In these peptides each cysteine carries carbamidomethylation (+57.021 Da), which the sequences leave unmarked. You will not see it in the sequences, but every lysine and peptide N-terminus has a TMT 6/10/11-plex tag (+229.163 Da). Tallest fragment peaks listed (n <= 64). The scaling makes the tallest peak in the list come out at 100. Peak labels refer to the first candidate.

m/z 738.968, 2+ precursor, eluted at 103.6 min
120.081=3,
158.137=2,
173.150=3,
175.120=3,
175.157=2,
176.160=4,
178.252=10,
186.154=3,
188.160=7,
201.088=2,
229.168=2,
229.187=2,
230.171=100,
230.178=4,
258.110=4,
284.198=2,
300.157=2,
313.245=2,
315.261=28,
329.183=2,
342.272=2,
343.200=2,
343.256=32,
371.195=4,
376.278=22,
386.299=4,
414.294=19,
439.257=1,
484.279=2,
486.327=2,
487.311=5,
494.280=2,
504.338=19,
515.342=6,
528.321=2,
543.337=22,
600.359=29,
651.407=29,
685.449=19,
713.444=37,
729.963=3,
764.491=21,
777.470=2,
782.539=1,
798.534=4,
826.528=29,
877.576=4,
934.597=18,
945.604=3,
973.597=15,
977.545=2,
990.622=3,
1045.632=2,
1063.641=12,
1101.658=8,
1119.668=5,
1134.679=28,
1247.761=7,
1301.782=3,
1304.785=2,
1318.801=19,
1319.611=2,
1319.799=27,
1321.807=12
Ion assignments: y1 +K = 376.278; y2 +Q = 504.338; y3 +F = 651.407; y4 +L = 764.491; y5 +L = 877.576; y6 +G = 934.597; y7 +E = 1063.641; y8 +A = 1134.679; b1 +I = 343.256; b2 +A = 414.294; b3 +E = 543.337; b4 +G = 600.359; b5 +L = 713.444; b6 +L = 826.528; b7 +F = 973.597; b8 +Q = 1101.658; y2-H2O = 486.327; y2-NH3 = 487.311; y7-H2O = 1045.632; a1 = 315.261; a2 = 386.299; a3 = 515.342; a5 = 685.449; a6 = 798.534; a7 = 945.604; precursor-H2O(2+) = 729.963; int AE = 201.088; int AEG = 258.110; int GLL = 284.198; int EGL = 300.157; int AEGL = 371.195; imm. F = 120.081; cleaved tag = 230.171
Rank 1: IAEGLLFQK, almost certain, 99%
PTMs: only the fixed ones; Monoisotopic mass: 1475.9117 Da; Explained intensity: 79%; Backbone bonds with an ion: 8 of 8; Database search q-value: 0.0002; Source protein: Uncharacterized protein (Dhaf_0672, B8FVV1); Taxon: Desulfitobacterium hafniense; Precursor neutral mass: 1475.921 Da

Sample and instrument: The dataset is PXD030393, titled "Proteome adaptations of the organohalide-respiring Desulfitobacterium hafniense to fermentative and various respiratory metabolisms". Species: Desulfitobacterium hafniense DCB-2. The sample: strain: DCB-2; material: cells; extract: OFF-Gel peptide fraction; fraction: 07. Digestion of the proteins employed trypsin. MS2 spectra: HCD, acquired on Orbitrap Fusion Lumos.